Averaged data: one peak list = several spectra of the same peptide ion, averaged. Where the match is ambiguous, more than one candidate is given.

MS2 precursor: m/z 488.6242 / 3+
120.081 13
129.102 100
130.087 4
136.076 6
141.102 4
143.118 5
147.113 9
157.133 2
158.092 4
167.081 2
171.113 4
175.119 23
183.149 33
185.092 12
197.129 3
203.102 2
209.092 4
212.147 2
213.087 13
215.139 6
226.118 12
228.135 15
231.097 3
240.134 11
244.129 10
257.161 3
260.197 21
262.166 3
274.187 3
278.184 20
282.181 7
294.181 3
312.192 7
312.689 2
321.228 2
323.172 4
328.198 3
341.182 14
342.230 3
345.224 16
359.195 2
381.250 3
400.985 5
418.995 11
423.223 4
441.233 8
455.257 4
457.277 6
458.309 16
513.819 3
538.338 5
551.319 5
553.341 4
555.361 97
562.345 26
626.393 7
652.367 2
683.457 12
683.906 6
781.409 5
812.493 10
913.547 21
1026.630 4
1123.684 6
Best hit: PDKPITEKPLAVR, probability 0.99
Modifications: none; Chemical formula: C66H114N18O19; Explained intensity: 61%; Taxon: Escherichia coli; Stretches of unproven order: none
Interpreted peaks: {"internal AV-CO": 143.118, "y_1-NH3": 158.092, "internal AV": 171.113, "y_1": 175.119, "a_2": 185.092, "internal IT-H2O": 197.129, "internal TE-CO": 203.102, "b_2": 213.087, "internal IT": 215.139, "internal TE": 231.097, "internal DK": 244.129, "y_2-NH3": 257.161, "y_2": 274.187, "y_5²⁺": 278.184, "internal PLA": 282.181, "internal PIT-H2O": 294.181, "internal PIT": 312.192, "b_3-H2O": 323.172, "y_3-NH3": 328.198, "b_3": 341.182, "y_6²⁺": 342.230, "y_3": 345.224, "internal TEK": 359.195, "internal PLAV": 381.250, "internal PITE": 441.233, "b_8²⁺": 455.257, "y_8²⁺": 457.277, "y_4": 458.309, "y_9²⁺": 513.819, "y_5-NH3": 538.338, "b_5": 551.319, "y_10-H2O²⁺": 553.341, "y_5": 555.361, "y_10²⁺": 562.345, "y_11²⁺": 626.393, "b_6": 652.367, "y_6": 683.457, "y_12²⁺": 683.906, "b_7": 781.409, "y_7": 812.493, "y_8": 913.547, "y_9": 1026.630, "y_10": 1123.684}

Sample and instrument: The biological source of the sample is Escherichia coli. Fragmentation method: HCD.